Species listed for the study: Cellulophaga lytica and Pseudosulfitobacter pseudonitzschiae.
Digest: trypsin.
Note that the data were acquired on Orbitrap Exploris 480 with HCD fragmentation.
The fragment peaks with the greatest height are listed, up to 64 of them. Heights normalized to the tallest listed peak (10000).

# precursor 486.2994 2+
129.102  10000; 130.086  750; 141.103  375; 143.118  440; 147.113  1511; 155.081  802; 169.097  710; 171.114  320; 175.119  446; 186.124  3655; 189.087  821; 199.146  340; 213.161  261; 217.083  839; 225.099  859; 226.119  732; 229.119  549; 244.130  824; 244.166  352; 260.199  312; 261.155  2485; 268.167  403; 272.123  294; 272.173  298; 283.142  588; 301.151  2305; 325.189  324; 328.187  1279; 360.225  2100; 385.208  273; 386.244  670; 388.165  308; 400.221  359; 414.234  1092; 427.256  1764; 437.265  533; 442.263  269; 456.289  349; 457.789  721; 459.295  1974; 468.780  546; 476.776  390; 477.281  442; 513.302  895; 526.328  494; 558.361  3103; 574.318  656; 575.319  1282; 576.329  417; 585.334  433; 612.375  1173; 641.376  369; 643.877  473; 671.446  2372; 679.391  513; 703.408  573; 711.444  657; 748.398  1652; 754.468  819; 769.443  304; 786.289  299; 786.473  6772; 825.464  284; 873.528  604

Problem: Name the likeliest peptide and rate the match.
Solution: GKDIVVVNK (99%)

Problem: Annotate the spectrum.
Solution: 129.102 -> y1-H2O, 130.086 -> y1-NH3, 147.113 -> y1, 169.097 -> b2-NH3, 186.124 -> b2, 199.146 -> int. VV, 213.161 -> int. IV, 229.119 -> int. DI, 244.130 -> y2-NH3, 261.155 -> y2, 283.142 -> b3-H2O, 301.151 -> b3, 328.187 -> int. DIV, 360.225 -> y3, 414.234 -> b4, 427.256 -> int. DIVV, 442.263 -> y4-NH3, 457.789 -> y8(2+), 459.295 -> y4, 513.302 -> b5, 558.361 -> y5, 612.375 -> b6, 671.446 -> y6, 711.444 -> b7, 769.443 -> y7-NH3, 786.473 -> y7

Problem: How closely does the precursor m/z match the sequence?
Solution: By calculation the m/z is 486.2978, which means an error of +3.2 ppm.

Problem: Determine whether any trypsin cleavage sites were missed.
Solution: The number of missed sites is 1: after K2.

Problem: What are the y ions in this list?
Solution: y1, y2, y3, y4, y5, y6, y7 and y8.